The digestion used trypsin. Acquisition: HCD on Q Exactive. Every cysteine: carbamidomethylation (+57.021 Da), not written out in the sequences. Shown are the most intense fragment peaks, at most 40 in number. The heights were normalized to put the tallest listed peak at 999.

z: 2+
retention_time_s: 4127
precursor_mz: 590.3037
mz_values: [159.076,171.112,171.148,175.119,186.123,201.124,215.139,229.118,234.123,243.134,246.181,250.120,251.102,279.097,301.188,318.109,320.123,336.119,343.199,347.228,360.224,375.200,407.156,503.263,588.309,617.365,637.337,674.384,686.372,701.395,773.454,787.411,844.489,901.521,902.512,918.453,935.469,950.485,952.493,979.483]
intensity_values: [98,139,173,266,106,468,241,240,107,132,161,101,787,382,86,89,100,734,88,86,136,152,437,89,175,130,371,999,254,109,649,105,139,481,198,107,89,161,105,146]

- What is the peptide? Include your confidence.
  N[+0.9840]YGAVGGTVNVK 98%

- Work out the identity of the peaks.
  * 674.384 = y7
* 251.102 = a2
* 336.119 = b3
* 773.454 = y8
* 201.124 = int. TV
* 407.156 = b4
* 279.097 = b2
* 246.181 = y2
* 844.489 = y9
* 171.112 = int. AV
* 360.224 = y3
* 617.365 = y6
* 159.076 = int. GT
* 318.109 = b3-H2O
* 343.199 = y3-NH3

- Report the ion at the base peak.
  At m/z 674.384: y7, corresponding to the last 7 residues (GGTVNVK), charge 1+.

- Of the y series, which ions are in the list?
  y2, y3, y6, y7, y8 and y9.

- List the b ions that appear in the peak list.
  b2, b3 and b4.